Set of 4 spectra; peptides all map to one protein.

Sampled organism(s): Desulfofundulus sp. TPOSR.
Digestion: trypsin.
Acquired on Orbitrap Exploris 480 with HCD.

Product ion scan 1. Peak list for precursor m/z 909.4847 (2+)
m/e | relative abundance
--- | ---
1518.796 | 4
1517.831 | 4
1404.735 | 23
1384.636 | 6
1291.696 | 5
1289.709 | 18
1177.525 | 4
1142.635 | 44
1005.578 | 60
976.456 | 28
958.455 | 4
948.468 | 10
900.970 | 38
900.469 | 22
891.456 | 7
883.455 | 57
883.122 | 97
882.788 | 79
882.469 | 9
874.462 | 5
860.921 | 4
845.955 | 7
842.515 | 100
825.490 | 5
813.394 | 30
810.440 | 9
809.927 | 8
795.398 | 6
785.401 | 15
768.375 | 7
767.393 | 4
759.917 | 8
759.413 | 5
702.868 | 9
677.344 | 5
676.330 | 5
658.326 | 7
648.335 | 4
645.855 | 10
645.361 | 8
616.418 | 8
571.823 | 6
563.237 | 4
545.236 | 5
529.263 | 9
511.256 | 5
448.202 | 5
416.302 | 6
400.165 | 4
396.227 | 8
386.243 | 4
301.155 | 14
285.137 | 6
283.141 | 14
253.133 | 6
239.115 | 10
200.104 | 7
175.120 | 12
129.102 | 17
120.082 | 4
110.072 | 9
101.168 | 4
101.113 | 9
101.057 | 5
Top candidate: AGATIDFHYPETVKLR
Estimated probability: 99%
Peaks accounted for: 110.072 Imm-H | 120.082 Imm-F | 175.120 y1 | 200.104 b3 | 283.141 b4-18 | 285.137 int FH | 301.155 b4 | 396.227 b5-18 | 400.165 int DFH | 416.302 y3 | 448.202 int FHY | 511.256 b6-18 | 529.263 b6 | 571.823 y9(2+) | 616.418 y5 | 645.361 y10(2+) | 648.335 a7 | 658.326 b7-18 | 676.330 b7 | 702.868 y11(2+) | 759.413 y12(2+) | 759.917 y12(2+)+i | 785.401 a8 | 809.927 y13(2+) | 813.394 b8 | 825.490 y7-17 | 842.515 y7 | 900.970 p-17(2+) | 948.468 a9 | 958.455 b9-18 | 976.456 b9 | 1005.578 y8 | 1142.635 y9 | 1289.709 y10 | 1404.735 y11 | 1517.831 y12

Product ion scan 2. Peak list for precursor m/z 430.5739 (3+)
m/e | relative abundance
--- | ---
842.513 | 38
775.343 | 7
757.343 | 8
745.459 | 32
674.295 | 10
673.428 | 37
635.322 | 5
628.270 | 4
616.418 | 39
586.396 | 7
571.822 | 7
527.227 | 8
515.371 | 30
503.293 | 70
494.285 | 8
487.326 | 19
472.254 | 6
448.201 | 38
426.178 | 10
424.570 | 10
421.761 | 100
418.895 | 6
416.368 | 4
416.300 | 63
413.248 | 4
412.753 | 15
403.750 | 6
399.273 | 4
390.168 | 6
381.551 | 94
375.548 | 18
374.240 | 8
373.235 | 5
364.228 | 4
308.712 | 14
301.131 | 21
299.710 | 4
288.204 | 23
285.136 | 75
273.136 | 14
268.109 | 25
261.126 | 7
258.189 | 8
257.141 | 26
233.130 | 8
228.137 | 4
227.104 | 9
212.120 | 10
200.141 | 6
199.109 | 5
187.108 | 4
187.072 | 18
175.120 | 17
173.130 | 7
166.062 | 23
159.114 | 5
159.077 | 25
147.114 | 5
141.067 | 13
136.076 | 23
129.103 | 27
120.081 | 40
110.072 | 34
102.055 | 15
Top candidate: FHYPETVKLR
Estimated probability: 99%
Peaks accounted for: 102.055 Imm-E | 110.072 Imm-H | 120.081 Imm-F | 136.076 Imm-Y | 175.120 y1 | 199.109 int PE-28 | 200.141 y3-17(2+) | 227.104 int PE | 233.130 int YP-28 | 257.141 a2 | 258.189 y4(2+) | 261.126 int YP | 273.136 int HY-28 | 285.136 b2 | 288.204 y2 | 299.710 y5-18(2+) | 301.131 int HY | 308.712 y5(2+) | 364.228 y6-18(2+) | 373.235 y6(2+) | 381.551 y9(3+) | 390.168 int YPE | 399.273 y3-17 | 412.753 y7-18(2+) | 413.248 y7-17(2+) | 416.300 y3 | 421.761 y7(2+) | 424.570 p-18(3+) | 448.201 b3 | 494.285 y8-18(2+) | 503.293 y8(2+) | 515.371 y4 | 527.227 int HYPE | 571.822 y9(2+) | 616.418 y5 | 674.295 b5 | 745.459 y6 | 775.343 b6 | 842.513 y7

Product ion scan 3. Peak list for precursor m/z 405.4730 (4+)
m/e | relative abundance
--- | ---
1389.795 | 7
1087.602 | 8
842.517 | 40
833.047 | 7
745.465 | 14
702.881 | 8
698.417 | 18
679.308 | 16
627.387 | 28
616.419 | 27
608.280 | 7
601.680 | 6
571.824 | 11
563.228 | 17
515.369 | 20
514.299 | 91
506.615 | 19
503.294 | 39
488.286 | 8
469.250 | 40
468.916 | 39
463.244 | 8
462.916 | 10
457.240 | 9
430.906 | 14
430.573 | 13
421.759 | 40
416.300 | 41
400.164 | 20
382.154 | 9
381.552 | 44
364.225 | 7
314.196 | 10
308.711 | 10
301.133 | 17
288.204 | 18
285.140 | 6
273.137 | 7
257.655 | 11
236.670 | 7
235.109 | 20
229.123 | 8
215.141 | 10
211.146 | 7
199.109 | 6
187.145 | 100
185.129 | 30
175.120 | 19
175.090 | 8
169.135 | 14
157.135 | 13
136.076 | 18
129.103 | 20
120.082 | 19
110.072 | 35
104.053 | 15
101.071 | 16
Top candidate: TIDFHYPETVKLR
Estimated probability: 99%
Peaks accounted for: 110.072 Imm-H | 120.082 Imm-F | 136.076 Imm-Y | 175.120 y1 | 187.145 a2 | 215.141 b2 | 273.137 int HY-28 | 288.204 y2 | 301.133 int HY | 308.711 y5(2+) | 364.225 y6-18(2+) | 381.552 y9(3+) | 400.164 int DFH | 416.300 y3 | 421.759 y7(2+) | 430.573 y10(3+) | 430.906 y10(3+)+i | 468.916 y11(3+) | 469.250 y11(3+)+i | 503.294 y8(2+) | 506.615 y12(3+) | 515.369 y4 | 563.228 int DFHY | 571.824 y9(2+) | 616.419 y5 | 702.881 y11(2+) | 745.465 y6 | 842.517 y7

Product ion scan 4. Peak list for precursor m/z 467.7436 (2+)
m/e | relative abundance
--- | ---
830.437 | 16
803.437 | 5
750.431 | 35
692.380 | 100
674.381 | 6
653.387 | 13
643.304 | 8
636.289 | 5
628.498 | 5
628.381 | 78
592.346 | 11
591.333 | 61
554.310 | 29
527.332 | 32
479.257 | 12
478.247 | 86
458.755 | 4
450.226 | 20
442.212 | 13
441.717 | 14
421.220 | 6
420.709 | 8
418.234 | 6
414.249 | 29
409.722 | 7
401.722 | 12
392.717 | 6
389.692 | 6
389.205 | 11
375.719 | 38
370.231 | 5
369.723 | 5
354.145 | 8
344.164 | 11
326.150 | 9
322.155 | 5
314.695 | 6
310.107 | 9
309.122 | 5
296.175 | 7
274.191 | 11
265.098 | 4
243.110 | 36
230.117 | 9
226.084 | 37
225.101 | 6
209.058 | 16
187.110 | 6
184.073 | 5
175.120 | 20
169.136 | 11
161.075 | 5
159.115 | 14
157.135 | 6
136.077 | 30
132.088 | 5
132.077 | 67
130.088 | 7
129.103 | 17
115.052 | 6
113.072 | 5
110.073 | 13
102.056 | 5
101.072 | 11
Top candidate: NQTLGM[Oxidation]VR
Estimated probability: 99%
Peaks accounted for: 101.072 Imm-Q | 175.120 y1 | 225.101 b2-18 | 226.084 b2-17 | 243.110 b2 | 274.191 y2 | 326.150 b3-18 | 414.249 y4-64 | 478.247 y4 | 527.332 y5-64 | 591.333 y5 | 628.381 y6-64 | 692.380 y6

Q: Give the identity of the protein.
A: Acetolactate synthase (SAMN02745219_01101, A0A1M6E5D1, Desulfofundulus thermosubterraneus).

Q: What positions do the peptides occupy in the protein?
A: AGATIDFHYPETVKLR (164-179), TIDFHYPETVKLR (167-179), FHYPETVKLR (170-179), NQTLGMVR (463-470).

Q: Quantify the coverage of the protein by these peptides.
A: 4% coverage, from 24 of 554 residues.